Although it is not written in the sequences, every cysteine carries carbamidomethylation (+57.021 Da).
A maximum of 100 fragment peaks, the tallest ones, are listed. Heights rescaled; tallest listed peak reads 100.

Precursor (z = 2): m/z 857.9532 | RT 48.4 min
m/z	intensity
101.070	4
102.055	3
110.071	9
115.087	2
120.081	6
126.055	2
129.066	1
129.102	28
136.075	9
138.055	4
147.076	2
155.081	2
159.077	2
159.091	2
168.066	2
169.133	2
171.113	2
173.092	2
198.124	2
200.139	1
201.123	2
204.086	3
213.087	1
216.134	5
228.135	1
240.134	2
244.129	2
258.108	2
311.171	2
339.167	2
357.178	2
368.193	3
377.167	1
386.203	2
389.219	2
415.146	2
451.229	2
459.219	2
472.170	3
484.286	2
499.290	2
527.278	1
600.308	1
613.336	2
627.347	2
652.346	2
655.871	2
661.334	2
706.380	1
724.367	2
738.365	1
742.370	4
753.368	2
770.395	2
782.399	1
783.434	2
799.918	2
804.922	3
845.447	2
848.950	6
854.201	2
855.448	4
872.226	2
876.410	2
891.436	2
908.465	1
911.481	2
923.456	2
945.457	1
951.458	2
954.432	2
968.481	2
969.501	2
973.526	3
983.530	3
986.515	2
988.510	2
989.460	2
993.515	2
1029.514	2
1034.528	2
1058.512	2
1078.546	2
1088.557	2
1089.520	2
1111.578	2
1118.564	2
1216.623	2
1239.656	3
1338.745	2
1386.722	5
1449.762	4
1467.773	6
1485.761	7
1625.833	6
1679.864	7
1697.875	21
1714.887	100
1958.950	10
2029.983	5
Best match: [Acetyl]-ASKGLQDLKQQVEGTA (near certain)
Mods: acetylation on the N-terminus
Elemental formula: C72H123N21O27
Theoretical neutral mass: 1713.8897 Da
Precursor error: +1.2 ppm
Intensity explained: 43%
Bond coverage: 10 of 15
Species: Homo sapiens
Precursor neutral mass: 1713.892 Da
Peak labels:
377.167 → y(4)
973.526 → y(9)
1088.557 → y(10)
1216.623 → y(11)
1386.722 → y(13)
386.203 → b(4)
499.290 → b(5)
627.347 → b(6)
742.370 → b(7)
855.448 → b(8)
1239.656 → b(11)
1338.745 → b(12)
1467.773 → b(13)
1625.833 → b(15)
600.308 → y(11)-NH3 2+
311.171 → b(3)-H2O
368.193 → b(4)-H2O
724.367 → b(7)-H2O
1449.762 → b(13)-H2O
804.922 → b(15)-NH3 2+
173.092 → a(2)
848.950 → precursor-H2O 2+
1714.887 → precursor
101.070 → immonium Q
102.055 → immonium E

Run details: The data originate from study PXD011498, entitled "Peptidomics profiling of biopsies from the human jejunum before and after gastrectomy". Taxonomy: Homo sapiens. Conditions of this sample: material: jejunum biopsy tissue; extract: peptides, guanidine HCl homogenate, acetonitrile precipitation, HLB solid phase extraction, reduced and alkylated. Digestion enzyme: none used. Mass spectrometer: Q Exactive.